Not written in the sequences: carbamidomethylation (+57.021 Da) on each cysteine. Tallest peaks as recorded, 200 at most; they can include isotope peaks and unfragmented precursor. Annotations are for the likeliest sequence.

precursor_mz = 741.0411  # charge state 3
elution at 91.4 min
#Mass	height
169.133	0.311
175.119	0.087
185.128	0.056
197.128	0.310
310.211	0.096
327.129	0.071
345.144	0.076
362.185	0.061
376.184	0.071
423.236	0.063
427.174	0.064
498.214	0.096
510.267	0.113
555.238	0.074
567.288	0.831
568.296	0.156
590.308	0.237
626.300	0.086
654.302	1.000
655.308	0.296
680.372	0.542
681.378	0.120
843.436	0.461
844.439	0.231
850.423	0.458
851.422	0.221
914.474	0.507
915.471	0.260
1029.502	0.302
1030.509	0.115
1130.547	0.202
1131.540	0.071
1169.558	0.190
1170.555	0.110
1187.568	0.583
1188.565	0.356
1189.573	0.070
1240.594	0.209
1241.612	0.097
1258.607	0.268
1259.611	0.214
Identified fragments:
- y1, 175.119
- y3, 423.236
- y4, 510.267
- y5, 567.288
- y6, 680.372
- y7, 843.436
- y8, 914.474
- y9, 1029.502
- y10, 1130.547
- y11, 1187.568
- y12, 1258.607
- b4, 427.174
- b5, 498.214
- b6, 555.238
- b7, 654.302
- b8^2, 376.184
- b9, 850.423
- y11-H2O, 1169.558
- y12-H2O, 1240.594
- b7-CH4SO, 590.308
- int(VP-CO), 169.133
- int(LA), 185.128
- int(VP), 197.128
- int(PVL), 310.211
- y5 iso1, 568.296
- b7 iso1, 655.308
- y6 iso1, 681.378
- y7 iso1, 844.439
- b9 iso1, 851.422
- y8 iso1, 915.471
- y9 iso1, 1030.509
- y11-H2O iso1, 1170.555
- y11 iso1, 1188.565
- y11 iso2, 1189.573
- y12 iso1, 1259.611
Sequences that fit:
1. AM[Oxidation]HAAGVPVLAGTDAYIGSFTR [0.99]
Calculated mass: 2220.0997 Da
Precursor error: +0.8 ppm
Intensity explained: 95%
Bonds covered: 17 of 21
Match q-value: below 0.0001
Source protein: Amidohydrolase (DC432_14890, A0A2T7VZK8)

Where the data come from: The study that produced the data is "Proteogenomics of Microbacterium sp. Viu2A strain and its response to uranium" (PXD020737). The biological source of the sample is Microbacterium sp. Recorded for this sample: strain: Viu2A. Enzymatic digestion was performed using trypsin. Measurements were performed with Q Exactive HF as the instrument.